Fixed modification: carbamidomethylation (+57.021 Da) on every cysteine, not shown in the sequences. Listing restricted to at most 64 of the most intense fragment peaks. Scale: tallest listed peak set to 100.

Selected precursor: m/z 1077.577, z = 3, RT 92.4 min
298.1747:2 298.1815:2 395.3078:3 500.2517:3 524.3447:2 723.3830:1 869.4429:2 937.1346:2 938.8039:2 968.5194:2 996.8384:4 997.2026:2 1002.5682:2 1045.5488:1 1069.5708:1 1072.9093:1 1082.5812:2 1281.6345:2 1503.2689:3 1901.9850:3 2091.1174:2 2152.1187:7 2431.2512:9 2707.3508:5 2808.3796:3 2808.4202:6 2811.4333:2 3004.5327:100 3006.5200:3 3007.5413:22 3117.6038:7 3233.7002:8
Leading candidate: LLPVTFEGGQVTSTDLKDFTLVAGQLEHSK (90%)
Modified residues: none | Formula: C145H232N36O47 | Theoretical neutral mass: 3229.6871 Da | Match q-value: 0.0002 | Precursor neutral mass: 3229.709 Da | Order taken from the database: P3-V4, F6-E7, G8-V11, T12-D18, F19-L21, A23-L26, E27-K30
What each peak is: {"3004.5327": "y28", "2431.2512": "y23", "3117.6038": "y29", "2808.4202": "y26", "2707.3508": "y25", "1901.9850": "b18", "500.2517": "y4", "524.3447": "b5", "869.4429": "y8", "298.1747": "int(PVT)", "968.5194": "y9", "1045.5488": "y19^2", "723.3830": "y6-H2O"}

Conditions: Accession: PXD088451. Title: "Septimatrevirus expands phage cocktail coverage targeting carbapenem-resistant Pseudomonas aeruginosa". Proteolytic enzyme: trypsin. Analysis was carried out on timsTOF HT.